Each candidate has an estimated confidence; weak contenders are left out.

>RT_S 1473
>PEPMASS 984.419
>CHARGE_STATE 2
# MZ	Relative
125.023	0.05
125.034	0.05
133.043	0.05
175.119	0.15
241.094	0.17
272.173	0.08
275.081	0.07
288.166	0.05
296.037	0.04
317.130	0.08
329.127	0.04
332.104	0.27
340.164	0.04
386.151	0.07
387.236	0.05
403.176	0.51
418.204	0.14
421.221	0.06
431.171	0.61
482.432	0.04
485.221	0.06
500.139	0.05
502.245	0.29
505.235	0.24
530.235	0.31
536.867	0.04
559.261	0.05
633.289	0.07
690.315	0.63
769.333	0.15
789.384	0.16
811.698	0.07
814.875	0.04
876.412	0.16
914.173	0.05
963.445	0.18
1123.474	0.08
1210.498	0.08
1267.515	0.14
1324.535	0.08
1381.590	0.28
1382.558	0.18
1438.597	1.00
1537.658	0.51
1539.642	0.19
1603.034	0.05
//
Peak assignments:
175.119 → y1+ +R
418.204 → y4+ +GGE
505.235 → y5+ +S
633.289 → y7+ +GA
690.315 → y8+ +G
789.384 → y9+ +V
876.412 → y10+ +S
963.445 → y11+ +S
1123.474 → y12+ +C[+57.0215]
1210.498 → y13+ +S
1267.515 → y14+ +G
1324.535 → y15+ +G
1381.590 → y16+ +G
1438.597 → y17+ +G
1537.658 → y18+ +V
769.333 → y18++
275.081 → b3+ +GGC[+57.0215]
332.104 → b4+ +G
431.171 → b5+ +V
530.235 → b6+ +V
403.176 → a5+
502.245 → a6+
133.043 → imm(C(cam))
Rank 1: GGC[+57.0215]GVVGGGGSC[+57.0215]SSVGGASGGER
Estimated confidence: confident, 99%
Other contenders: none
Share of listed intensity explained: 79%
Protein: Zinc finger protein 609 (ZNF609, O15014)
Residues: 1327-1349
Organism: Homo sapiens
Residues whose order the peaks leave open: G1-C3, G17-A18, G20-E22

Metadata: Sample from Homo sapiens. Enzyme used for proteolysis: trypsin. The data were collected using HCD fragmentation.